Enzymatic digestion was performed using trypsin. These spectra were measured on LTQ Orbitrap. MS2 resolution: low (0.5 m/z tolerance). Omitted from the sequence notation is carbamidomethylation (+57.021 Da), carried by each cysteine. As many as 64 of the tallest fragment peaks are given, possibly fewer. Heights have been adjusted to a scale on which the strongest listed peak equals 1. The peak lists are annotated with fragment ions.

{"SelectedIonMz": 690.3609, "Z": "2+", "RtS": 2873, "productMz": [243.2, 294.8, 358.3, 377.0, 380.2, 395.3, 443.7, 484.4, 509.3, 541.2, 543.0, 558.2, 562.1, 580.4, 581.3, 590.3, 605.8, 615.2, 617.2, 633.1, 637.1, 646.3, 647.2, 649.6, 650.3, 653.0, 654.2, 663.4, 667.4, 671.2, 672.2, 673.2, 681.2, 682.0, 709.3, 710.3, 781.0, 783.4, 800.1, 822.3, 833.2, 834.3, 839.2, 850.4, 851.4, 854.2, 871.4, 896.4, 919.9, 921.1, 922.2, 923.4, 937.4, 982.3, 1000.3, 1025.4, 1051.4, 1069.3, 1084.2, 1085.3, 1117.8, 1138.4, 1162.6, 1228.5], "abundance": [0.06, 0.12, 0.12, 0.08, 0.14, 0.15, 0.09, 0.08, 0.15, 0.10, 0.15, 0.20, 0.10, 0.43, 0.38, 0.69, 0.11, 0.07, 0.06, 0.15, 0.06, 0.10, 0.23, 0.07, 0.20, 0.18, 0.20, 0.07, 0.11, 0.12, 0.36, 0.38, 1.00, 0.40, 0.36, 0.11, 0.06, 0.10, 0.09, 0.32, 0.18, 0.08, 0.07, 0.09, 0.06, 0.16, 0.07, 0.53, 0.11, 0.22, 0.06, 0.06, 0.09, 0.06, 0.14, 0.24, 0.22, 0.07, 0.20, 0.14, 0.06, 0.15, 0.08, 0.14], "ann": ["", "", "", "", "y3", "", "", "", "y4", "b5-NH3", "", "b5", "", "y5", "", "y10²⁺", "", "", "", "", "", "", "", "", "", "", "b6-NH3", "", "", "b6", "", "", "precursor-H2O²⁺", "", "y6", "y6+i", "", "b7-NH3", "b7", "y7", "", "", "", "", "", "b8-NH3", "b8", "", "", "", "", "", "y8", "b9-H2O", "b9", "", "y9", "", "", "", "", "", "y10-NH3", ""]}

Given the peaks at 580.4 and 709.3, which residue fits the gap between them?
Subtraction gives 128.9, which matches the residue mass of glutamate (E) (129.0).

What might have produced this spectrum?
SLQNDLEAEQVK[+6.0201] (confident)

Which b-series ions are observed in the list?
b5, b6, b7, b8 and b9.

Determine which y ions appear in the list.
y3, y4, y5, y6, y7, y8, y9 and y10.